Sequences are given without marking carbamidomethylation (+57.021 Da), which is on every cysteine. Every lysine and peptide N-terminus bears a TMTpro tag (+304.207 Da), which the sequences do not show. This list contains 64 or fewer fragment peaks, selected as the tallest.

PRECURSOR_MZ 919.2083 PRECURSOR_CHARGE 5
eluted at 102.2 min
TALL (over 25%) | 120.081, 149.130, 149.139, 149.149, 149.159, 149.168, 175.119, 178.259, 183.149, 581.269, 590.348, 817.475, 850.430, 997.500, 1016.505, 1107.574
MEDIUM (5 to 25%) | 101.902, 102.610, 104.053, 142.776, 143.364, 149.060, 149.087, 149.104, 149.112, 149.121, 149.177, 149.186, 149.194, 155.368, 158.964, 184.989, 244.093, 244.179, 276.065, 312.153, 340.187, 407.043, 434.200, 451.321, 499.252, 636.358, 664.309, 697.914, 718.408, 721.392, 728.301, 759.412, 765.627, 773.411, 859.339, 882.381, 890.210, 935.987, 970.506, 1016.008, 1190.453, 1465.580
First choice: EGVMEFLLANHPLDCPICDQGGECDLQDQSMM[Oxidation]FGSDR [likely, 75%]; else EGVMEFLLANHPLDCPICDQGGECDLQDQSM[Oxidation]MFGSDR [long shot, 10%]
Localization is not certain.
Organism: Mus musculus
Peaks accounted for (first sequence): b15++ M+1 = 1016.51 | b5 = 850.43 | y5 = 581.27 | b6 = 997.50 | b3 = 590.35 | immonium F = 120.08 | y1 = 175.12 | y6-CH4SO = 664.31 | b4 = 721.39 | b14++ = 935.99 | b15++ = 1016.01 | y4 = 434.20 | b11++ = 773.41 | internal-GGE = 244.09 | y6 = 728.30 | y8-CH4SO = 882.38 | y7 = 859.34 | immonium M = 104.05

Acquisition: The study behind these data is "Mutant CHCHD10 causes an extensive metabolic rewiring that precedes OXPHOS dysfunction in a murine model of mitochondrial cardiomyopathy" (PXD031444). Organism of origin: Mus musculus. Conditions of this sample: material: heart. The digesting enzyme was trypsin. Acquired on Orbitrap Fusion Lumos with HCD.